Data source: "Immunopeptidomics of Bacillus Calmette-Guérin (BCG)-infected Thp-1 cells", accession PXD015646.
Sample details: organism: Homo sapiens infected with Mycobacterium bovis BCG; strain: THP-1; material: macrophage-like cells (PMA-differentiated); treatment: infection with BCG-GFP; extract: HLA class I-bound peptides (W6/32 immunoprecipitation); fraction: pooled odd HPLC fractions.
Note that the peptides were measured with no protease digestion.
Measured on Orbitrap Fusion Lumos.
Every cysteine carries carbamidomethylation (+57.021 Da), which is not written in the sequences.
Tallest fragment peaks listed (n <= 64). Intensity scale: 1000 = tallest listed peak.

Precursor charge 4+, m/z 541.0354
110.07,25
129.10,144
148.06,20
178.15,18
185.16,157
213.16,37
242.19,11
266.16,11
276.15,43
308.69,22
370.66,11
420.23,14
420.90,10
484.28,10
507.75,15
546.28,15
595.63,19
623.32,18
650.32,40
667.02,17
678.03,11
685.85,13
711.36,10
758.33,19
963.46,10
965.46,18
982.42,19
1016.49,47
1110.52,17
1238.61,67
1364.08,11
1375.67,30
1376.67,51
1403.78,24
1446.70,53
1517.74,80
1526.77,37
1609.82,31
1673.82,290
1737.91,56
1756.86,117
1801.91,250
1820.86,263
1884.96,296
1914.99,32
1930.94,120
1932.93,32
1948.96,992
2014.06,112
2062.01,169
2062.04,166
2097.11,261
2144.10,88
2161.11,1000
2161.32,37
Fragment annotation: {"148.06": "y1 +E", "276.15": "y2 +K", "758.33": "y6", "982.42": "y8 +SH", "1110.52": "y9 +K", "1238.61": "y10 +K", "1375.67": "y11 +H", "1446.70": "y12 +A", "1517.74": "y13 +A", "1673.82": "y15 +GV", "1820.86": "y16 +M[Oxidation]", "1948.96": "y17 +K", "650.32": "y17+++", "2062.04": "y18 +I", "213.16": "b2 +VI", "1403.78": "b13", "2014.06": "b18", "370.66": "y6-H2O++", "1756.86": "y16-CH4SO", "1884.96": "y17-CH4SO", "1930.94": "y17-H2O", "185.16": "a2", "2161.11": "prec", "242.19": "int IK", "266.16": "int HK", "110.07": "imm. H"}
Proposed peptide: VIKM[Oxidation]GVAAHKKSHEESHKE
Match confidence: 99%
Elemental formula: C92H153N29O29S
Monoisotopic mass: 2160.1110 Da
Explained intensity: 73%
Backbone bonds with an ion: 13 of 18
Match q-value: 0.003
Observed mass: 2160.112 Da
Order taken from the database: G5-V6, S12-H13, E14-H17